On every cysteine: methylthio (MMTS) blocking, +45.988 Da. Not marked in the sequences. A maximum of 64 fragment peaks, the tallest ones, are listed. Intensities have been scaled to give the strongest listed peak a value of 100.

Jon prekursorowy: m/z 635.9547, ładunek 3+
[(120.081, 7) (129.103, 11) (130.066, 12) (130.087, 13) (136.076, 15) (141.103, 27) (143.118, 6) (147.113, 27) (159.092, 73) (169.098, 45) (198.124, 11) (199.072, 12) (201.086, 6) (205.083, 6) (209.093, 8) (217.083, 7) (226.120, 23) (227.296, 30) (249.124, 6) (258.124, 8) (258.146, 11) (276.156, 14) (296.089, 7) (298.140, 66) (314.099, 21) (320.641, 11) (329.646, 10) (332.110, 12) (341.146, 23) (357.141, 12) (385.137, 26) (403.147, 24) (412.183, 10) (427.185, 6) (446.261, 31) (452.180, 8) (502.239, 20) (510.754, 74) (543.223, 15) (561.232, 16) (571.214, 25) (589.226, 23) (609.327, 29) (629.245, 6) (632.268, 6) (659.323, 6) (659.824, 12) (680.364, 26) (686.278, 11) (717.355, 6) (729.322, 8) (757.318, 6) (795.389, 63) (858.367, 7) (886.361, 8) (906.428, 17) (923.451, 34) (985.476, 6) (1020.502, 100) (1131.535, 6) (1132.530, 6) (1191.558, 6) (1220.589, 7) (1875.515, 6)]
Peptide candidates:
- ESDAWPAEPQDAYGLEK - secure
PTMs: none
Elemental formula: C84H120N20O31
Theoretical neutral mass: 1904.8428 Da
Precursor error: -0.3 ppm
Bond coverage: 14 of 16
Organism: Arabidopsis thaliana
Observed mass: 1904.842 Da
Residues the ladder does not order: E1-S2, G14-L15
Interpreted peaks:
- y1, 147.113
- y2, 276.156
- y4, 446.261
- y5, 609.327
- y6, 680.364
- y7, 795.389
- y8, 923.451
- y9, 1020.502
- y9^2, 510.754
- y11, 1220.589
- y12^2, 659.323
- b2, 217.083
- b3, 332.110
- b4, 403.147
- b5, 589.226
- b6, 686.278
- b7, 757.318
- b8, 886.361
- y1-H2O, 129.103
- y1-NH3, 130.087
- y2-H2O, 258.146
- y8-NH3, 906.428
- y9-NH3^2, 502.239
- y10-H2O, 1131.535
- b2-H2O, 199.072
- b3-H2O, 314.099
- b4-H2O, 385.137
- b5-H2O, 571.214
- a5, 561.232
- a7, 729.322
- a8, 858.367
- internal PA-CO, 141.103
- internal PA, 169.098
- internal PQ-CO, 198.124
- internal AE, 201.086
- internal PQ, 226.120
- internal AW, 258.124
- internal PAE, 298.140
- internal PQD, 341.146
- internal PQDA, 412.183
- internal PQDAYG, 632.268
- imm. Y, 136.076
- imm. W, 159.092
- y10-H2O 13C, 1132.530

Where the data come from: The sample is from Arabidopsis thaliana. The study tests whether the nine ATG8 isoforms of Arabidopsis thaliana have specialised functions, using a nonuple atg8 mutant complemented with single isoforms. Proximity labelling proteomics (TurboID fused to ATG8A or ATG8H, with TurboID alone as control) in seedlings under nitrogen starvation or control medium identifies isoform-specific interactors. The sample: strain: Col-0; material: seedlings, 7-day-old; extract: streptavidin pull-down of biotinylated proteins, on-bead trypsin digest. Proteolysis was carried out with trypsin. Instrument: Orbitrap Exploris 480 (fragmentation by HCD).